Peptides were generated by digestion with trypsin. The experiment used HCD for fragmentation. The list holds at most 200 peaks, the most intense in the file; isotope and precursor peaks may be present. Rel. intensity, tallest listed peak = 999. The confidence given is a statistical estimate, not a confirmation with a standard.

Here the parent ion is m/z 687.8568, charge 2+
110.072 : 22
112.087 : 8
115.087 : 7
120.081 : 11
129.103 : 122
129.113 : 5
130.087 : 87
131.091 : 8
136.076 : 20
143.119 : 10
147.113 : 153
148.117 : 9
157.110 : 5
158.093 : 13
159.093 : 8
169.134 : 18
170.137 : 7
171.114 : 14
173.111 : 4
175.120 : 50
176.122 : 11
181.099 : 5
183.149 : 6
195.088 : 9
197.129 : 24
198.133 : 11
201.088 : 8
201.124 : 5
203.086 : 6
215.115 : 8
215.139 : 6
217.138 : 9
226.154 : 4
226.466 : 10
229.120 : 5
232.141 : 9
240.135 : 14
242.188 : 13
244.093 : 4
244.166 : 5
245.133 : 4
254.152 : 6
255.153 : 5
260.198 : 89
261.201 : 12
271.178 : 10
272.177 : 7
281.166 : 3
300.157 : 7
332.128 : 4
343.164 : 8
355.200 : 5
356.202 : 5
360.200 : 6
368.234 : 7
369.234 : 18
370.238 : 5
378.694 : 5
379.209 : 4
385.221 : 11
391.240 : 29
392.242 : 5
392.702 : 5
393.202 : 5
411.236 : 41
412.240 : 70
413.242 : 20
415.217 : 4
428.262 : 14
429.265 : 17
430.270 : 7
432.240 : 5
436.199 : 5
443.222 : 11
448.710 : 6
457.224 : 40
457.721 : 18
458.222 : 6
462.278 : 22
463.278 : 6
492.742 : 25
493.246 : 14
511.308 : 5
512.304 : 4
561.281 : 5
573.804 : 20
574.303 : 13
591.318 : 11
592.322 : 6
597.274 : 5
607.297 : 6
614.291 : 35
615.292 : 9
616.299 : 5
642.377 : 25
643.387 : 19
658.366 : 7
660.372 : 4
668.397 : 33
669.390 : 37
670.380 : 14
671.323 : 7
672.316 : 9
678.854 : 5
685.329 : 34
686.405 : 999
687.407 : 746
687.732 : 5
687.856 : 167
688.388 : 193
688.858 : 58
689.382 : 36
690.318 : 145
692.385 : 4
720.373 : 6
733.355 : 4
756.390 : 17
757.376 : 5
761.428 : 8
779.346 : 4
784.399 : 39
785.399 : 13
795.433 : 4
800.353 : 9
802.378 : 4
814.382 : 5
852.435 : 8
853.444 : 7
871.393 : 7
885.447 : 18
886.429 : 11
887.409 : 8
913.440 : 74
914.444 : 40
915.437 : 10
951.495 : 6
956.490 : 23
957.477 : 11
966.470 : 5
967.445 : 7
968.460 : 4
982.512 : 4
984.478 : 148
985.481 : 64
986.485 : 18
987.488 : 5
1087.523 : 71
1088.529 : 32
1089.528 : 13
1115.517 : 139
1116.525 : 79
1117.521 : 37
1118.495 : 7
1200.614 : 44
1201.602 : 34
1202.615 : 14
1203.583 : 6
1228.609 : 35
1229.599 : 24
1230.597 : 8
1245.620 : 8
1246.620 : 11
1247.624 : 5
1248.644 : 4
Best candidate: IDRNDAVEAMLK - 99%
PTMs: none
Calculated monoisotopic mass: 1373.6973 Da
Precursor error: +1.3 ppm
Precursor neutral mass: 1373.699 Da
Residues the ladder does not order: I1-D2, N4-D5
Annotated peaks: {"112.09": "imm R-NH3", "129.10": "y1-H2O", "129.11": "imm R", "130.09": "y1-NH3", "131.09": "y1-NH3 M+1", "143.12": "internal AV-CO", "147.11": "y1", "148.12": "y1 M+1", "171.11": "internal AV", "201.09": "internal EA", "201.12": "a2", "203.09": "internal AM", "217.14": "internal ML-CO", "229.12": "b2", "242.19": "y2-H2O", "245.13": "internal ML", "260.20": "y2", "261.20": "y2 M+1", "300.16": "internal AVE", "332.13": "internal EAM", "343.16": "b6^2+", "385.22": "b3", "391.24": "y3", "392.24": "y3 M+1", "392.70": "b7^2+", "393.20": "b7^2+ M+1", "448.71": "b8-NH3^2+", "457.22": "b8^2+", "457.72": "b8^2+ M+1", "458.22": "b8^2+ M+2", "462.28": "y4", "463.28": "y4 M+1", "492.74": "b9^2+", "493.25": "b9^2+ M+1", "573.80": "y10^2+", "574.30": "y10^2+ M+1", "591.32": "y5", "592.32": "y5 M+1", "614.29": "b5", "615.29": "b5 M+1", "616.30": "b5 M+2", "678.85": "parent-H2O^2+", "685.33": "b6", "687.86": "parent^2+", "761.43": "y7", "784.40": "b7", "785.40": "b7 M+1", "885.45": "a8", "913.44": "b8", "914.44": "b8 M+1", "966.47": "b9-H2O", "967.45": "b9-NH3", "984.48": "b9", "985.48": "b9 M+1", "986.49": "b9 M+2", "987.49": "b9 M+3", "1087.52": "a10", "1088.53": "a10 M+1", "1089.53": "a10 M+2", "1115.52": "b10", "1116.53": "b10 M+1", "1117.52": "b10 M+2", "1200.61": "a11", "1228.61": "b11"}